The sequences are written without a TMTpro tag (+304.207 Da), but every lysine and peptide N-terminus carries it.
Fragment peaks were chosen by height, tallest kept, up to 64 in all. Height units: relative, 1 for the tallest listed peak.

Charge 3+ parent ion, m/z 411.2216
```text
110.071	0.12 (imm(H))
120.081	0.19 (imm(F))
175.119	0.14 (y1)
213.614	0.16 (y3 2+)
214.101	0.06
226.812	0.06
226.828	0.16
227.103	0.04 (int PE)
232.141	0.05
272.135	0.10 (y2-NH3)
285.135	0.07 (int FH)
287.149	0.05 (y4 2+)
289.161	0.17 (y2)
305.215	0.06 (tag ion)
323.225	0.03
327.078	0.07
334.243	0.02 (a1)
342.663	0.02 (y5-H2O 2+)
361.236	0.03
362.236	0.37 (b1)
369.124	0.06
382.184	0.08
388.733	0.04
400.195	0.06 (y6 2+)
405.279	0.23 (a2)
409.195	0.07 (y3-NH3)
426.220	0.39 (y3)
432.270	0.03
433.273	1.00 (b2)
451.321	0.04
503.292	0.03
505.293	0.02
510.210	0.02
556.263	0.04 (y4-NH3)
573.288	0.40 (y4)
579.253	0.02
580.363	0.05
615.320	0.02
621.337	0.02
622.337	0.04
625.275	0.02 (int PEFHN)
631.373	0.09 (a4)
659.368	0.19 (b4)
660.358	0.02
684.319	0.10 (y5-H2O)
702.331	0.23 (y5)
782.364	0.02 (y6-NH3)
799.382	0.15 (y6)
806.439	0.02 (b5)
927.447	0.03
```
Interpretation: GAPEFHNR
Conf.: very high
Molecular formula: C48[13C]7H83N15[15N]2O15; Calculated monoisotopic mass: 1230.6430 Da; Error: -0.0 ppm; Explained intensity: 82%; Bond coverage: 7 of 7; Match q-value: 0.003; Protein's organism: Bdellovibrio bacteriovorus; Specificity: one end was not made by the enzyme

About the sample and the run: The digesting enzyme was trypsin. The experiment used Orbitrap Fusion Lumos as its mass spectrometer.